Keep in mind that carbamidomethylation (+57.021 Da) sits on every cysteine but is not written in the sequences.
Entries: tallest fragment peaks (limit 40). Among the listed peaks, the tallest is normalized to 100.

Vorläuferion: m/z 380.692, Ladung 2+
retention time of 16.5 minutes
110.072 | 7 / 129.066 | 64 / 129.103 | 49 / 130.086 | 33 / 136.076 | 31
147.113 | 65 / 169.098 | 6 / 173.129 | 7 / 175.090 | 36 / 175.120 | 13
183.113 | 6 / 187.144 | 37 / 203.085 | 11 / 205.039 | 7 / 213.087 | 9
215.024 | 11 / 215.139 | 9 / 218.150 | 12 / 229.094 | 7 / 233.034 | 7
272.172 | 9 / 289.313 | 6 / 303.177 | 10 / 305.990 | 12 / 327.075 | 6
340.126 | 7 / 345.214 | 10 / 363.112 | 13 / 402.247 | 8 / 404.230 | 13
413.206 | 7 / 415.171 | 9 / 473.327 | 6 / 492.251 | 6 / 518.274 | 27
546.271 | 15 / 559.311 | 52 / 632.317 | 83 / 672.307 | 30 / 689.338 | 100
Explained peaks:
y1 147.113
y2 218.150
y3 404.230
y4 518.274
y5 632.317
y6 689.338
b2 129.066
y1-H2O 129.103
y1-NH3 130.086
y6-NH3 672.307
b4-NH3 340.126
internal NN 229.094
internal NNW 415.171
Rank 1: AGNNWAK
Confidence: 99%
Also possible: none found
Modifications: none | Monoisotopic mass: 759.3664 Da | Intensity explained: 59% | Observed mass: 759.369 Da | Order not fixed by the main ion series: none

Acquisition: The sample was taken from Homo sapiens. The technique used to fragment the peptides was HCD.